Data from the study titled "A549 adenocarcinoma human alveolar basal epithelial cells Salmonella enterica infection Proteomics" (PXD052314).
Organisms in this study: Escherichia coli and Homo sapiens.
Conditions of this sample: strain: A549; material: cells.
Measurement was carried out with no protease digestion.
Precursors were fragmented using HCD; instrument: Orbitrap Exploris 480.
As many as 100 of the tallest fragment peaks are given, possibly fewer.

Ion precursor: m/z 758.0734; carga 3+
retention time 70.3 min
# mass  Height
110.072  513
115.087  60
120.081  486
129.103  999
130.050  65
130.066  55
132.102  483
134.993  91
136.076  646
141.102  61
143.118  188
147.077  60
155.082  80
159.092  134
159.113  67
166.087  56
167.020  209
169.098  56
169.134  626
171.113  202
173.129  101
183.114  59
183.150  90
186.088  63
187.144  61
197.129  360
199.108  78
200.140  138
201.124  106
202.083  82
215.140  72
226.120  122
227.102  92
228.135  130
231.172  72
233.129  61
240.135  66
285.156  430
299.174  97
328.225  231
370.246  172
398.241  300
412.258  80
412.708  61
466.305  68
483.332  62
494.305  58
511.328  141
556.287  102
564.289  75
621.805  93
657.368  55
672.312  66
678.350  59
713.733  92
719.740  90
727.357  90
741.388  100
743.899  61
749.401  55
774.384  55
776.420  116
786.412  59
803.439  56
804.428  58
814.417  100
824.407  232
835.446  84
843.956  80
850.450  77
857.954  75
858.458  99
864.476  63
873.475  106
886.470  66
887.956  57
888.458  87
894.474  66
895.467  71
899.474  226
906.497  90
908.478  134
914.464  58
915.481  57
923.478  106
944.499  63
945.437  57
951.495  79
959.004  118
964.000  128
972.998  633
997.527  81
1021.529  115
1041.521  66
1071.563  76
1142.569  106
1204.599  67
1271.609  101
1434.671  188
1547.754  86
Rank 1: VANLLYEKRFGPYYTEPVI - 0.99
Theoretical neutral mass: 2271.1940 Da
Precursor mass error: +1.9 ppm
Matched intensity: 38%
Protein's organism: Homo sapiens
Order taken from the database: V1-A2, Y6-E7, K8-Y13
Identified fragments: immonium Y 136.076 | b16²⁺ 972.998 | immonium F 120.081 | y1 132.102 | b3 285.156 | b4 398.241 | y3 328.225 | b15-H2O²⁺ 899.474 | b2 171.113 | a2 143.118 | a4 370.246 | b5 511.328 | b15²⁺ 908.478 | b16-H2O²⁺ 964.000 | b13²⁺ 776.420 | b17²⁺ 1021.529 | b14²⁺ isotope 858.458 | internal ANL 299.174 | internal ANLL 412.258 | b14²⁺ 857.954 | y2 231.172 | a5 483.332 | b7-NH3 786.412 | b7 803.439 | b6-NH3 657.368